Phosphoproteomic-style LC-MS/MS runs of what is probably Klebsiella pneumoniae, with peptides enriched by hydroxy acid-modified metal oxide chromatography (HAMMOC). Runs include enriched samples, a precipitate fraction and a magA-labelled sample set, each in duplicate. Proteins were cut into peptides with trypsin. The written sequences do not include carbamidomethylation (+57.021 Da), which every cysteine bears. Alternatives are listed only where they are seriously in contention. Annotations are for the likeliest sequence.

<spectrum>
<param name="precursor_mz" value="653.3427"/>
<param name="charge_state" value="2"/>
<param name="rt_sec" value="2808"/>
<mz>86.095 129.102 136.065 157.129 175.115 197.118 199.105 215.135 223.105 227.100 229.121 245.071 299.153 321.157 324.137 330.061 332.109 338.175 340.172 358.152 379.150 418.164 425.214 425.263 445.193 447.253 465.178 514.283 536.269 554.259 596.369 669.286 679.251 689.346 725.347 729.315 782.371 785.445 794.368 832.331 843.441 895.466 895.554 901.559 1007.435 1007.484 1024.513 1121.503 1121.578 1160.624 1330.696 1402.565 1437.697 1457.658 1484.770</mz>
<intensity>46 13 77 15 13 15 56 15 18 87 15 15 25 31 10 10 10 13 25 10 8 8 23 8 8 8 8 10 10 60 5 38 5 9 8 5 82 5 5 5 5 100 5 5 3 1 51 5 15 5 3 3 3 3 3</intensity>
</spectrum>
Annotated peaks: 86.095 = imm L/I, 157.129 = a2+, 175.115 = y1+, 199.105 = internal PE-CO, 227.100 = internal PE, 229.121 = internal LD, 321.157 = y2-NH3+, 332.109 = internal DES, 338.175 = y2+, 425.214 = y3+, 445.193 = internal LDES, 554.259 = y4+, 669.286 = y5+, 782.371 = y6+, 895.466 = y7+, 1007.484 = y8-NH3+, 1024.513 = y8+, 1121.578 = y9+
Proposed sequence: ALPELLDESYR
Probability: 99%
Error: +7.4 ppm | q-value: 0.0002